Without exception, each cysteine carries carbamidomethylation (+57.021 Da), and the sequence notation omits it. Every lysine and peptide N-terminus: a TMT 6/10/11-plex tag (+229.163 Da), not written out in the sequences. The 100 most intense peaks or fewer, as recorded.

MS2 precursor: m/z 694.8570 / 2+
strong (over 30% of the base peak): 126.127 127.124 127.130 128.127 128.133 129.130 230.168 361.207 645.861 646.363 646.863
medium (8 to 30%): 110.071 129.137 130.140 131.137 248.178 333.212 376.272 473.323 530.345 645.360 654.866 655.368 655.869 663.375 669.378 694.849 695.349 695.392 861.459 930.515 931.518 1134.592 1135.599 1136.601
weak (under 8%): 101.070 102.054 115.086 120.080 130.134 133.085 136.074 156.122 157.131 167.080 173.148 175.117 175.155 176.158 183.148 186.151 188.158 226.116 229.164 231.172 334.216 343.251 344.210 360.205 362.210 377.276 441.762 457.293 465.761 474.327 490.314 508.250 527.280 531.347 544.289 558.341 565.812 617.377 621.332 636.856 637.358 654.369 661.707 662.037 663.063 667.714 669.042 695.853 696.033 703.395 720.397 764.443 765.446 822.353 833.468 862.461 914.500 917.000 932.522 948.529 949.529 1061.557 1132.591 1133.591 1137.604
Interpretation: MPS[Phospho]FSGPK
Confidence in the match: almost certain
PTMs: phosphorylation on S3 | Share of listed intensity explained: 71% | Backbone bonds with an ion: 6 of 7 | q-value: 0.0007
Fragment annotation: y1 +K (376.272), y2 +P (473.323), y3 +G (530.345), y4 +S (617.377), y5 +F (764.443), b1 +M (361.207), y6-H3PO4 (833.468), y7-H3PO4 (930.515), y7-H3PO4²⁺ (465.761), b3-H3PO4 (527.280), a1 (333.212), p-H3PO4²⁺ (645.861), p²⁺ (694.849), imm. F (120.080), intact tag (230.168), reporter (126.127), reporter (127.124), reporter (127.130), reporter (128.127), reporter (128.133), reporter (129.130), reporter (129.137), reporter (130.134), reporter (130.140), reporter (131.137), intact tag 13C (231.172), a1 13C (334.216), b1 13C (362.210), y1 13C (377.276), y2 13C (474.327), y3 13C (531.347), p-H3PO4²⁺ 13C (646.363), p-H3PO4²⁺ 13C2 (646.863), p²⁺ 13C (695.349), p²⁺ 13C2 (695.853), y5 13C (765.446), y7-H3PO4 13C (931.518), y7-H3PO4 13C2 (932.522)

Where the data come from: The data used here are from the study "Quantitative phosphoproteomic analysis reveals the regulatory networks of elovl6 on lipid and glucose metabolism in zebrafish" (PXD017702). The sample was taken from Danio rerio. Recorded for this sample: material: liver; extract: IMAC phosphopeptide enrichment; tmt mix: wild type and elovl6 knockout livers. Protein digestion was performed with trypsin. Acquisition: HCD on Q Exactive Plus.